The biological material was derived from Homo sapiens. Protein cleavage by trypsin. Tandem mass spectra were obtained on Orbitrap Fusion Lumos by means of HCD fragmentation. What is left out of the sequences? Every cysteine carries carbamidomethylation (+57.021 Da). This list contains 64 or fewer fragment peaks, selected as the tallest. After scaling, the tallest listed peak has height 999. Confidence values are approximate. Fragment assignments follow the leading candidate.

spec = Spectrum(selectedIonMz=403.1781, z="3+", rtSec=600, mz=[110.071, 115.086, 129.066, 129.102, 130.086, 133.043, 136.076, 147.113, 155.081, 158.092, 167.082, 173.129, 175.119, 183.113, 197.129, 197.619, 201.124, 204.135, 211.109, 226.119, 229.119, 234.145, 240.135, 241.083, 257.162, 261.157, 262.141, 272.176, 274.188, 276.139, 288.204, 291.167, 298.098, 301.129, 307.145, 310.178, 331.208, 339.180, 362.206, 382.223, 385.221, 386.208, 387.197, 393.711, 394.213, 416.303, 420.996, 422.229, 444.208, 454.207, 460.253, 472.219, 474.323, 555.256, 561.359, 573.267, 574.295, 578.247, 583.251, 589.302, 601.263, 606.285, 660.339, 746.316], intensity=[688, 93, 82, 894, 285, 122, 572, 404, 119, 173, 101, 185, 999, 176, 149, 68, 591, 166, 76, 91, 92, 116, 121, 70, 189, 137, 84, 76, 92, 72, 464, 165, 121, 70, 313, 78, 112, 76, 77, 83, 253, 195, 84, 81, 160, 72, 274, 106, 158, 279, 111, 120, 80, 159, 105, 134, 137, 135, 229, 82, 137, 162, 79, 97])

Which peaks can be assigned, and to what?
129.10 is y1-H2O+, 110.07 is immonium H, 136.08 is immonium Y, 147.11 is y1+, 307.15 is y2+, 130.09 is y1-NH3+, 454.21 is b4-H2O+, 583.25 is b5-H2O+, 444.21 is y3+, 601.26 is b5+, 573.27 is a5+, 133.04 is immonium C(cam), 472.22 is b4+, 746.32 is b6-H2O+, 339.18 is b3-H2O+, 301.13 is b5++

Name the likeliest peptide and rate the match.
#1 EARDEYHCK - almost certain

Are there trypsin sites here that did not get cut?
Yes, 1; the enzyme did not cut after R3.

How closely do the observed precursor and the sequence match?
With a calculated m/z of 403.1769, the error comes to +3.1 ppm.